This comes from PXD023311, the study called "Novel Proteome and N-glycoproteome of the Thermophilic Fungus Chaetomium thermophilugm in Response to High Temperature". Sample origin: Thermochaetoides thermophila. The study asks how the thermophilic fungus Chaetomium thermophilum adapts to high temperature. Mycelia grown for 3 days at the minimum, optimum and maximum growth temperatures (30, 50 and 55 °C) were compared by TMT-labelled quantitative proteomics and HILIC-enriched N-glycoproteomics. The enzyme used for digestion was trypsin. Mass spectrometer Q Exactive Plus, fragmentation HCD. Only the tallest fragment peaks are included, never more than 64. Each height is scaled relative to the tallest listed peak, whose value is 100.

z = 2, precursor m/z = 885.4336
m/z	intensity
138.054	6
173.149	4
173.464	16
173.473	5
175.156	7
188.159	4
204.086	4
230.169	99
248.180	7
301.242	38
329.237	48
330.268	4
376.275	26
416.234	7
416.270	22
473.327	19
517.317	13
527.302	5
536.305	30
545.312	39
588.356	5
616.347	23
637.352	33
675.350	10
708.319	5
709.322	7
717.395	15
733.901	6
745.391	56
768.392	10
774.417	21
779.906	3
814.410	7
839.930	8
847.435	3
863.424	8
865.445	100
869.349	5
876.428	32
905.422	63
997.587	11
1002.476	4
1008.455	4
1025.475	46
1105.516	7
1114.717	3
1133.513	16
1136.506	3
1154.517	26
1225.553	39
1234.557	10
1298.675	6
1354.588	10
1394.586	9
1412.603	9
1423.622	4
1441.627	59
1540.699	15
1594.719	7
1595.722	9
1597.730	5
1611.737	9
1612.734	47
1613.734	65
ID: (tmt)-VSEAEC(cam)PMTC(cam)K(tmt)
Confidence: 99%
Competing matches: none close
Modifications: a TMT 6/10/11-plex tag on the N-terminus, carbamidomethylation on C6, carbamidomethylation on C10 and a TMT 6/10/11-plex tag on K11
Molecular formula: C67[13C]8H126N16[15N]2O24S3
Matched intensity: 72%
Protein's organism: Chaetomium thermophilum
Peak assignments: y1 = 376.28, y2 = 536.31, y3 = 637.35, y4 = 768.39, y5 = 865.45, y6 = 1025.48, y7 = 1154.52, y8 = 1225.55, y9 = 1354.59, y10 = 1441.63, b1 = 329.24, b2 = 416.27, b3 = 545.31, b4 = 616.35, b5 = 745.39, b6 = 905.42, b7 = 1002.48, b8 = 1133.51, b9 = 1234.56, b10 = 1394.59, y5-H2O = 847.44, y6-NH3 = 1008.46, y7-H2O = 1136.51, y10-H2O = 1423.62, b3-H2O = 527.30, a1 = 301.24, a3 = 517.32, a4 = 588.36, a5 = 717.40, a8 = 1105.52, parent-H2O(2+) = 876.43, cleaved tag = 230.17